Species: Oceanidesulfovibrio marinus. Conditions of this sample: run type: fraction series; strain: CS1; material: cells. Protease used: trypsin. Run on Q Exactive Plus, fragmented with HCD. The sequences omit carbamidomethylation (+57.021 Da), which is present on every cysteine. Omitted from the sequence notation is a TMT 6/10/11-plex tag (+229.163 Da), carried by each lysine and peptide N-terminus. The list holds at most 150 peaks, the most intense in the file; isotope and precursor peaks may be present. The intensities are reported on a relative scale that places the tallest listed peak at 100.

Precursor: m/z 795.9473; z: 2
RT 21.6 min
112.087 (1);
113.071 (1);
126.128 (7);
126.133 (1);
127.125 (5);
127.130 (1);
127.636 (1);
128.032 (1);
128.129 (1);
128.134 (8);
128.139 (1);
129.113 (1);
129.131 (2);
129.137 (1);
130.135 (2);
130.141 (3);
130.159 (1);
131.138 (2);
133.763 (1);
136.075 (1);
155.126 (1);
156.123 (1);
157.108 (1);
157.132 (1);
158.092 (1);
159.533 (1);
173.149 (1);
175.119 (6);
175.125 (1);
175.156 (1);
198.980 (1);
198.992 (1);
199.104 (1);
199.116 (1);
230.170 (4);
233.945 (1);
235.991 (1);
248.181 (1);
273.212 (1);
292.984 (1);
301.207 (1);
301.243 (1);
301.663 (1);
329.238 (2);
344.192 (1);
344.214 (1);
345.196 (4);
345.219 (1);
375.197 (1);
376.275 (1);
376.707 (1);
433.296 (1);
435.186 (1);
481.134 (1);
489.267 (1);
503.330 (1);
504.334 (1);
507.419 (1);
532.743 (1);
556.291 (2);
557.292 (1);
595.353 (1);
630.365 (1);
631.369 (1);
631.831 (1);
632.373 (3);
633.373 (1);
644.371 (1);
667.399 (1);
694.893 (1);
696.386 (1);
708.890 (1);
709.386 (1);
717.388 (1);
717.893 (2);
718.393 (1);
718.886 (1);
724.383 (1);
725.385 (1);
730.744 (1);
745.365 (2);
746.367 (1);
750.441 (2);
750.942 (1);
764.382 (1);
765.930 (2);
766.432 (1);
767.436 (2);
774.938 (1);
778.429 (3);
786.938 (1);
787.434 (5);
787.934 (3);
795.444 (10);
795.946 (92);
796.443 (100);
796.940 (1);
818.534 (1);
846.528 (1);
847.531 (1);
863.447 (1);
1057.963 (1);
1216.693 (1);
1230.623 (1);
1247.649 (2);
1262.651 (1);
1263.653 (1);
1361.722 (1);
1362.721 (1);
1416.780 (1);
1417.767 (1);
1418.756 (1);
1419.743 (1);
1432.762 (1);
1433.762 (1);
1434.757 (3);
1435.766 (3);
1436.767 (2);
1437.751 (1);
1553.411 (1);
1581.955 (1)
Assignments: y1 (175.119); y3 (375.197); y6 (745.365); y8 (1262.651); y8^2 (631.831); b1 (329.238); b2 (489.267); b3 (846.528); b6 (1216.693); b7^2 (644.371); b8 (1416.780); b8^2 (708.890); y1-H2O (157.108); y1-NH3 (158.092); a1 (301.243); a3 (818.534); parent-H2O^2 (786.938); parent-NH3^2 (787.434); parent^2 (795.946); imm(R-NH3) (112.087); imm(R) (129.113); cleaved tag (230.170); tag reporter (126.128); tag reporter (126.133); tag reporter (127.125); tag reporter (127.130); tag reporter (128.129); tag reporter (128.134); tag reporter (128.139); tag reporter (129.131); tag reporter (129.137); tag reporter (130.135); tag reporter (130.141); tag reporter (131.138); b8^2+i (709.386); y6+i (746.367); parent-NH3^2+i (787.934); parent^2+i (796.443); parent^2+2i (796.940); b3+i (847.531); y8+i (1263.653)
Proposed peptide: VCKPCIAER (good, 95%)
PTMs: only the fixed ones | Molecular formula: C62[13C]8H121N17[15N]2O18S2 | Precursor mass error: +0.8 ppm | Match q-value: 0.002 | Taxon: Oceanidesulfovibrio marinus | Residues whose order the peaks leave open: P4-I6